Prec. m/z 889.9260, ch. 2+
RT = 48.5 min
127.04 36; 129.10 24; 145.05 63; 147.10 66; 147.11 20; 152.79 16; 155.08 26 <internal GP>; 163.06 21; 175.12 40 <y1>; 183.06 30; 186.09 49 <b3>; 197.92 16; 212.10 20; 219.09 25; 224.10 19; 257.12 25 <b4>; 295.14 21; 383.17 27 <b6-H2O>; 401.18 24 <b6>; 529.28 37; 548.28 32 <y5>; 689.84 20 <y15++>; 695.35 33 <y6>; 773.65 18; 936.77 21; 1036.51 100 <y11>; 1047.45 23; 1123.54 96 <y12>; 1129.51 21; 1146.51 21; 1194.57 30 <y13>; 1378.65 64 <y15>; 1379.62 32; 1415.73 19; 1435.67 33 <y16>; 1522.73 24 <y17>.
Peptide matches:
  GGAASGPSASGGGGLFGSTQR: 99%
Modifications: none
Calculated mass: 1777.8343 Da
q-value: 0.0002
Protein: PPM-type phosphatase domain-containing protein (CHLRE_08g358616v5, A0A2K3DGC8)
Residues: 397-417
Protein's organism: Chlamydomonas reinhardtii
Precursor neutral mass: 1777.837 Da

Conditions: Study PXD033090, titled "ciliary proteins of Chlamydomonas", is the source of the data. Sample: Chlamydomonas reinhardtii. The sample: strain: 21gr (CC-1690, mt+); genotype: wild type; material: cilia. Digestion of the proteins employed trypsin. Acquired on Q Exactive HF with HCD.